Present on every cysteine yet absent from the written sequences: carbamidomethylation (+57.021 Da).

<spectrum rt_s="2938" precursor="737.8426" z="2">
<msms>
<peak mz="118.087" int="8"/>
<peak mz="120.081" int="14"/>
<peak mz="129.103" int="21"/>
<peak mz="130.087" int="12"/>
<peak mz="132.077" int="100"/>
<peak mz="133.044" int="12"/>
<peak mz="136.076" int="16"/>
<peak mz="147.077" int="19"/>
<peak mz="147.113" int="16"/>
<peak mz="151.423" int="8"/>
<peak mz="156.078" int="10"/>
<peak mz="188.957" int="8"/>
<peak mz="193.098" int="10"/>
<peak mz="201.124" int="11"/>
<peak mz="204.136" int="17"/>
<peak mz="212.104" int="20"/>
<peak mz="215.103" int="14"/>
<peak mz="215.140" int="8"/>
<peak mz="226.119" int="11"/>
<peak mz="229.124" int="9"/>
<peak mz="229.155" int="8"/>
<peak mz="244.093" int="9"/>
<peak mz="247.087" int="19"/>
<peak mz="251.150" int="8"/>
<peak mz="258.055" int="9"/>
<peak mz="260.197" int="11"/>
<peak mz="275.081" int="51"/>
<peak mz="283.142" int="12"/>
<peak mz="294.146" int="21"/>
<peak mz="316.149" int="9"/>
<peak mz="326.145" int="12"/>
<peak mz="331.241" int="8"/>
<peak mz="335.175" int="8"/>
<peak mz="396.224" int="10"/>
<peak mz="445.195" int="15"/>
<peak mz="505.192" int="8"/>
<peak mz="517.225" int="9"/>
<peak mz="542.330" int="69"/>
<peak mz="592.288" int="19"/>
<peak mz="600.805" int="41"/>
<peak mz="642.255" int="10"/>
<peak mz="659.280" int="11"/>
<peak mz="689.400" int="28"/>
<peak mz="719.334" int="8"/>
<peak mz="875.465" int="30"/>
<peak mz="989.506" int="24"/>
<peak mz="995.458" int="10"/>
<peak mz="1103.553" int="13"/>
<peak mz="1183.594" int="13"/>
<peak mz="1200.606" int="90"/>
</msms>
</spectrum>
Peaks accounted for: 147.113 y(1), 260.197 y(2), 542.330 y(5), 689.400 y(6), 875.465 y(8), 989.506 y(9), 1103.553 y(10), 1200.606 y(11), 600.805 y(11)++, 275.081 b(2), 129.103 y(1)-H2O, 130.087 y(1)-NH3, 592.288 y(11)-NH3++, 258.055 b(2)-NH3, 247.087 a(2), 212.104 internal-PN, 283.142 internal-PNA, 326.145 internal-PNN, 396.224 internal-PNAL, 659.280 internal-PNNGEF, 120.081 imm(F), 133.044 imm(C(cam))
Likeliest peptide: NCPNNGEFPNALK [near certain]
PTMs: only the fixed ones | Formula: C62H95N19O21S | Calculated monoisotopic mass: 1473.6671 Da

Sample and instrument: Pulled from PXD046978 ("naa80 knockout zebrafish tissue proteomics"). Sample from Danio rerio. Conditions of this sample: material: gut; genotype: wild type. Digest: trypsin. Measured on Orbitrap Exploris 480 (HCD).